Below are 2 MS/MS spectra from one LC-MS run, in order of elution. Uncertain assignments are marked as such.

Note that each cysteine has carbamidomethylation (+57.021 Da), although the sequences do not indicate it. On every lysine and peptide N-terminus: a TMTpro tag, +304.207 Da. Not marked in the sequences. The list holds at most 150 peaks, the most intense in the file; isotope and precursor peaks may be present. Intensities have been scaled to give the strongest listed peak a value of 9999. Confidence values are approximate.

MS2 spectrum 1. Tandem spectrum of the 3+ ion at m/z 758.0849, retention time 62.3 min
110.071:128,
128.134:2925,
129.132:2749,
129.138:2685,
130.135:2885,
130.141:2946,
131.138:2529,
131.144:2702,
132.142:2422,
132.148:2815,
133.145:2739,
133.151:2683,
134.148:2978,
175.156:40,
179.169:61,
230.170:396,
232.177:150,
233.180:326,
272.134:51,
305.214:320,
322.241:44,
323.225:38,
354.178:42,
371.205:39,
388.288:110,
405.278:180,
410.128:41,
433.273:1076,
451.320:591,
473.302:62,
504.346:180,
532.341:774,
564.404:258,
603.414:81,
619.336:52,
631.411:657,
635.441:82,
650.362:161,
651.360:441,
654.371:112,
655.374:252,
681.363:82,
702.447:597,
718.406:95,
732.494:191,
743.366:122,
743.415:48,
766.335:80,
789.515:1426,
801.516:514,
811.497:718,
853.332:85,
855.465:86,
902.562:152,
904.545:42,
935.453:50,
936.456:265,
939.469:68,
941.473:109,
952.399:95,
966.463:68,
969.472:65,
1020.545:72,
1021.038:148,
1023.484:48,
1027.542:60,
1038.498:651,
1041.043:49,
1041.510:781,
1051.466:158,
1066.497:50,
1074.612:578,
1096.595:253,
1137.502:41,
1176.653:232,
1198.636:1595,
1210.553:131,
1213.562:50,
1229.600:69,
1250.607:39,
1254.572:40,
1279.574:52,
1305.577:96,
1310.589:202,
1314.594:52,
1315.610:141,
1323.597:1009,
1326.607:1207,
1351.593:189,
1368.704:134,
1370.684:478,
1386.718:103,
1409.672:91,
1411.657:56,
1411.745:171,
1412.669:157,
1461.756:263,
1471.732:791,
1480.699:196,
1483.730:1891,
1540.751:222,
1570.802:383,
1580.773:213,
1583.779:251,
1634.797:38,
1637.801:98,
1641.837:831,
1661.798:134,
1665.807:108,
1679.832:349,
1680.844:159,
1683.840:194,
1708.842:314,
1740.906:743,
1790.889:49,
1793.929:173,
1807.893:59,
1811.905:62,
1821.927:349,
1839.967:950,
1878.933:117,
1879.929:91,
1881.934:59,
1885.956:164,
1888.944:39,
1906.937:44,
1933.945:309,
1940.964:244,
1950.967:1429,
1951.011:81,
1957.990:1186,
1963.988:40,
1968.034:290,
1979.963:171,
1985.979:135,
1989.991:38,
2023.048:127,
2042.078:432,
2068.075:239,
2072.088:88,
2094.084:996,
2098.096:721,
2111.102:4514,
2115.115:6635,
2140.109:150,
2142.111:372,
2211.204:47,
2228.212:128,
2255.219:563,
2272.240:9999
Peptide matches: {"QVVAVTGDGTNDGPALK and a sodium ion in place of a proton (+21.982 Da), position not fixed by the fragments": 0.90}
Interpreted peaks: 128.13 -> reporter ion | 129.13 -> reporter ion | 129.14 -> reporter ion | 130.14 -> reporter ion | 130.14 -> reporter ion | 131.14 -> reporter ion | 131.14 -> reporter ion | 132.14 -> reporter ion | 132.15 -> reporter ion | 133.15 -> reporter ion | 133.15 -> reporter ion | 134.15 -> reporter ion | 305.21 -> tag ion | 405.28 -> a1 | 410.13 -> int D[Cation:Na]GTN | 433.27 -> b1 | 451.32 -> y1 | 504.35 -> a2 | 532.34 -> b2 | 564.40 -> y2 | 603.41 -> a3 | 631.41 -> b3 | 635.44 -> y3 | 702.45 -> b4 | 732.49 -> y4 | 789.52 -> y5 | 801.52 -> b5 | 902.56 -> b6 | 904.55 -> y6 | 1096.60 -> b8 | 1176.65 -> y9 | 1368.70 -> b11 | 1370.68 -> y11 | 1471.73 -> y12 | 1483.73 -> b12 | 1540.75 -> b13 | 1570.80 -> y13 | 1637.80 -> b14 | 1641.84 -> y14 | 1680.84 -> a15 | 1708.84 -> b15 | 1740.91 -> y15 | 1793.93 -> a16 | 1821.93 -> b16 | 1839.97 -> y16 | 2272.24 -> precursor

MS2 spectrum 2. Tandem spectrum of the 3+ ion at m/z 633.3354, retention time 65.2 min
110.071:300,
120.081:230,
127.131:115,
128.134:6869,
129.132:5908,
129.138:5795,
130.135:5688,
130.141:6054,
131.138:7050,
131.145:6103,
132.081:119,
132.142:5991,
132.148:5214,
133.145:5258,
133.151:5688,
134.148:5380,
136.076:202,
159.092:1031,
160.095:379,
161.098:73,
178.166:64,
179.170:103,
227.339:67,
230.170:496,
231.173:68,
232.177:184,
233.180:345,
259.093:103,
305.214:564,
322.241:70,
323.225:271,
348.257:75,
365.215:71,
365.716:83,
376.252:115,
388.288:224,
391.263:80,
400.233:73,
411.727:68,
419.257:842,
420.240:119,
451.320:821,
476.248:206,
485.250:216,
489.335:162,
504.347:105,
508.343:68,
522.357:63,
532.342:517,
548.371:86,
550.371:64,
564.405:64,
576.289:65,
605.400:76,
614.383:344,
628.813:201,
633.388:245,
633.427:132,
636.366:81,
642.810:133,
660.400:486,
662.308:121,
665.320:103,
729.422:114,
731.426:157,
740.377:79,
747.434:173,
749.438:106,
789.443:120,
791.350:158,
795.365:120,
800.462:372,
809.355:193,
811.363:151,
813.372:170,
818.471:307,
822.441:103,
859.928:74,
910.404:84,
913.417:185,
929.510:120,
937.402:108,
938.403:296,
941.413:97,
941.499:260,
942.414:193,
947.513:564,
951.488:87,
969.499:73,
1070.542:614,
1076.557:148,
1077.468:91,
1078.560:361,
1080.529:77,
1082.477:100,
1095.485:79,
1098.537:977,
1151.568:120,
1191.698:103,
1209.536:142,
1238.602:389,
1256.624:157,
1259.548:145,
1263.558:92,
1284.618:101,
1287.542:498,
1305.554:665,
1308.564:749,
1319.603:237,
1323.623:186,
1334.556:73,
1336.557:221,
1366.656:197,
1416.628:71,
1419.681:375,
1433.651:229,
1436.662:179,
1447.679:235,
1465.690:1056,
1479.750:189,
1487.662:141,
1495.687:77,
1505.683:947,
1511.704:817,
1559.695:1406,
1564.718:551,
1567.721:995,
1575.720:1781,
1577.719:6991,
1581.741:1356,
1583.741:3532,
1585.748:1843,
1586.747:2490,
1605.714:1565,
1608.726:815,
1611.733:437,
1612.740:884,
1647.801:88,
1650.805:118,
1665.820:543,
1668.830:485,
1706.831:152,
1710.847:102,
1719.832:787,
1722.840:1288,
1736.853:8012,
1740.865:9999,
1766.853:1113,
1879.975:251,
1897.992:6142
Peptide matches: {"NLQSAEEWYK with a sodium ion in place of a proton (+21.982 Da); the site is not settled": 0.40, "anything else": 0.60}
Interpreted peaks: 127.13 -> reporter ion | 128.13 -> reporter ion | 129.13 -> reporter ion | 129.14 -> reporter ion | 130.14 -> reporter ion | 130.14 -> reporter ion | 131.14 -> reporter ion | 131.15 -> reporter ion | 132.14 -> reporter ion | 132.15 -> reporter ion | 133.15 -> reporter ion | 133.15 -> reporter ion | 134.15 -> reporter ion | 136.08 -> imm(Y) | 159.09 -> imm(W) | 305.21 -> tag ion | 391.26 -> a1 | 419.26 -> b1 | 451.32 -> y1 | 476.25 -> y4++ | 504.35 -> a2 | 532.34 -> b2 | 576.29 -> y6++ | 614.38 -> y2 | 660.40 -> b3 | 729.42 -> b4-H2O | 740.38 -> y9++ | 747.43 -> b4 | 800.46 -> y3 | 818.47 -> b5 | 929.51 -> b6-H2O | 947.51 -> b6 | 951.49 -> y4 | 1070.54 -> a7 | 1080.53 -> y5 | 1098.54 -> b7 | 1151.57 -> y6 | 1238.60 -> y7 | 1256.62 -> a8 | 1284.62 -> b8 | 1366.66 -> y8 | 1419.68 -> a9 | 1447.68 -> b9 | 1479.75 -> y9 | 1897.99 -> precursor

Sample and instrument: In terms of species, the sample is from Rattus norvegicus. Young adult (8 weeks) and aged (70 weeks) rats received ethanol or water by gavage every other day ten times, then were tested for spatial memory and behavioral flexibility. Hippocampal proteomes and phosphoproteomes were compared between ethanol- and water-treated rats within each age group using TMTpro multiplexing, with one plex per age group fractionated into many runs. Digestion protease: trypsin. Instrument used: Q Exactive HF.